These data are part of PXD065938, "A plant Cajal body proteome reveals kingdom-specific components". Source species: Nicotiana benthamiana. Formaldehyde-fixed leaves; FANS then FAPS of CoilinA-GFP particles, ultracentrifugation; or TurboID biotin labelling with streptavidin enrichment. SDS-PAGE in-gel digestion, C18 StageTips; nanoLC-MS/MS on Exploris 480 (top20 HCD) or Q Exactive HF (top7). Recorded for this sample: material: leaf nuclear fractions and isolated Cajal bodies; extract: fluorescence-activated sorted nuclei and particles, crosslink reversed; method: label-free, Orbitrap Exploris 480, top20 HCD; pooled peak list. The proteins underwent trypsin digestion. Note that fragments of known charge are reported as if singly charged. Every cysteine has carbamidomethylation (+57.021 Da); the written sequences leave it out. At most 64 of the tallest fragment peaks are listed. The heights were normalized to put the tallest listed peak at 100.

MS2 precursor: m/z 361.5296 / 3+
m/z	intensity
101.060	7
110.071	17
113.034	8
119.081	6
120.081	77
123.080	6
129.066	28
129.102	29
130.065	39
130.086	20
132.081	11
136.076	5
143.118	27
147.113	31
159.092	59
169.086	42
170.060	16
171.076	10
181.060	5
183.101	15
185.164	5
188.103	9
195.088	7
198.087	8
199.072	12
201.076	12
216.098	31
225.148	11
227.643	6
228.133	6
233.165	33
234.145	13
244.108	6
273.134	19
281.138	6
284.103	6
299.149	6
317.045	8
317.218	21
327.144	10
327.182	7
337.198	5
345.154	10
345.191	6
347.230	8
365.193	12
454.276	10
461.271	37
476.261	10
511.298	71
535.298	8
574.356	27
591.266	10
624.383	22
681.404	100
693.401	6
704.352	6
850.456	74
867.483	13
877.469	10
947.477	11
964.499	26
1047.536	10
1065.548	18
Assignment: TNWGIGHGLK
Conf.: 0.99
Formula: C49H75N15O13
Precursor mass error: +0.1 ppm
Intensity explained: 49%
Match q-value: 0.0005
Protein match: Photosystem I P700 chlorophyll a apoprotein A1 (psaA, Q3C1H8)
Residues: 311-320
Precursor neutral mass: 1081.567 Da
Fragment ions: 681.40 = y7 | 850.46 = y8-17 | 511.30 = y5 | 159.09 = immonium W | 147.11 = y1 | 216.10 = b2 | 129.10 = y1-18 | 964.50 = y9-17 | 624.38 = y6 | 317.22 = y3 | 130.09 = y1-17 | 110.07 = immonium H | 867.48 = y8 | 365.19 = int(GIGH) | 199.07 = b2-17 | 454.28 = y4 | 188.10 = a2 | 198.09 = b2-18 | 195.09 = int(GH) | 244.11 = int(WG) | 227.64 = y4(2+) | 228.13 = int(GIG)